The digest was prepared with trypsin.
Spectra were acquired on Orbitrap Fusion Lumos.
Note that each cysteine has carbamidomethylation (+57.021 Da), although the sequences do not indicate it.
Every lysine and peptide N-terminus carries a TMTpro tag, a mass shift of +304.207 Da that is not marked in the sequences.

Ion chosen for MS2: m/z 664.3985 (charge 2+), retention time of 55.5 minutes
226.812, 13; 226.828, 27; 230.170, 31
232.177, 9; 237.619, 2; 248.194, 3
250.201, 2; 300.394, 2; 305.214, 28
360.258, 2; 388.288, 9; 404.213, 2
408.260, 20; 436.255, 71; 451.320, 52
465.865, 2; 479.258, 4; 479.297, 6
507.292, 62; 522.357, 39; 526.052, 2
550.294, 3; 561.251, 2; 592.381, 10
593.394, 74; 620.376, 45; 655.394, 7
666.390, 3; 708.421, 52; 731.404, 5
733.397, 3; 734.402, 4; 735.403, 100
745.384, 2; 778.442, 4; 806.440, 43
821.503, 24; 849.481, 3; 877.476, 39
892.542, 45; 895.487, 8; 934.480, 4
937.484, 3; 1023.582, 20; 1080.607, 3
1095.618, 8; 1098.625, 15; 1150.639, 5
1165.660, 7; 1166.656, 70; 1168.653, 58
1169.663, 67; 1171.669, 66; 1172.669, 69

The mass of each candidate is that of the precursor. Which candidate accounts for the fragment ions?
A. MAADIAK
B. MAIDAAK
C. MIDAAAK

Choice B (MAIDAAK). Series b and y, matched ions: 8 for A, 12 for B and 8 for C.

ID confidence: 0.99
Explained peaks:
  451.320 y1
  522.357 y2
  593.394 y3
  708.421 y4
  821.503 y5
  892.542 y6
  436.255 b1
  507.292 b2
  620.376 b3
  735.403 b4
  806.440 b5
  877.476 b6
  408.260 a1
  479.297 a2
  592.381 a3
  778.442 a5
  849.481 a6
  655.394 parent-H2O(2+)
  305.214 intact tag